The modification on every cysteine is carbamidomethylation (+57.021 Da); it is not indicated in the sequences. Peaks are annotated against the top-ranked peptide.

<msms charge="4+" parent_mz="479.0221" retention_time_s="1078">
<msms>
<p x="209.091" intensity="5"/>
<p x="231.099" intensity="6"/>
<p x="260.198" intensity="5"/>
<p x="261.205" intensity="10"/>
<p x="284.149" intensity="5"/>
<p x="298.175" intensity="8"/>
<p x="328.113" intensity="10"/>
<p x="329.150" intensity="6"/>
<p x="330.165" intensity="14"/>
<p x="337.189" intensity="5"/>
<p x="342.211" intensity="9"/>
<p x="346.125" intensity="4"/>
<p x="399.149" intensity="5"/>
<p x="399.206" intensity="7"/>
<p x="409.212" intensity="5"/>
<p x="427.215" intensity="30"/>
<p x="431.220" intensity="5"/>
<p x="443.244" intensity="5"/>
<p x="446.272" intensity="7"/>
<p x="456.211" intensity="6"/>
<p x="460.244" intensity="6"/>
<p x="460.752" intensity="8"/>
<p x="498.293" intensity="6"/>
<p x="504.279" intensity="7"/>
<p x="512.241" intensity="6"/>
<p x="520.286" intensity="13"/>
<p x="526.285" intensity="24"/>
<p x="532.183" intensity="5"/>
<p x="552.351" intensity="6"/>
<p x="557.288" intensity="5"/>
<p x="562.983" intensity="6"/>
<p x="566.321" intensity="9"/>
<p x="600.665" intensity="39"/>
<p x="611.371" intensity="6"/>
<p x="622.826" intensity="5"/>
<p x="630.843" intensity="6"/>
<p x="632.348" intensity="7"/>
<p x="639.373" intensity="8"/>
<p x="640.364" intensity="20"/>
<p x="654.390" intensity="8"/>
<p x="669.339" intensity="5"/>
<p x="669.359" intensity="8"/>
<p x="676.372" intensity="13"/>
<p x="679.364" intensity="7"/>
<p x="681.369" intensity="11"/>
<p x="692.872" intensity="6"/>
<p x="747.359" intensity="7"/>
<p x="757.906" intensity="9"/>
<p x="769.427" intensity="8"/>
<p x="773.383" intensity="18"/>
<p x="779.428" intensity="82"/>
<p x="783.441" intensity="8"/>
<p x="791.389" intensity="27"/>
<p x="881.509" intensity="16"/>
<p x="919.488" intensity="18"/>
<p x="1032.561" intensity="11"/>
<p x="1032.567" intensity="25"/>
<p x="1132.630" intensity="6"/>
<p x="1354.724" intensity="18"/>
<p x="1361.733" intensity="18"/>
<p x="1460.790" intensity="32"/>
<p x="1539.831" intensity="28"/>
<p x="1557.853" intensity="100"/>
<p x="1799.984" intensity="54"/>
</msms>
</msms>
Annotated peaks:
231.10,int. TE
260.20,y2+
298.18,int. PVT
328.11,int. DTE-H2O
330.17,int. VTE
346.13,int. DTE
427.22,int. PVTE
446.27,y3+
460.24,y7++
526.29,int. PVTEV
552.35,b6+
566.32,y9++
600.67,y16+++
630.84,y10++
639.37,int. PVTEVI
676.37,y5+
681.37,y11++
773.38,y6-H2O+
779.43,y13++
791.39,y6+
881.51,b9+
919.49,y7+
1032.57,y8+
1361.73,y11+
1460.79,y12+
1539.83,y13-H2O+
1557.85,y13+
1799.98,y16+
Proposed sequence: IGGKPVTEVIKDTEWLK 0.99
Molecular formula: C88H145N21O26 | Monoisotopic mass: 1912.0670 Da | Share of listed intensity explained: 70% | Cleavages seen: 12 of 16 | Protein match: Malate dehydrogenase (mdh, B2UKY5) | Location: 200-216 | Protein's organism: Akkermansia muciniphila | Measured neutral mass: 1912.059 Da

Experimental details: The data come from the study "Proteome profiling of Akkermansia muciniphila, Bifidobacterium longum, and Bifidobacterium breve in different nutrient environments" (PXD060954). This sample is of Akkermansia muciniphila ATCC BAA-835 origin. Conditions of this sample: strain: ATCC BAA-835; treatment: monoculture; medium: BHI base medium; material: cell pellet; time: 24 h. The proteins had been digested by trypsin. Source instrument: timsTOF Pro.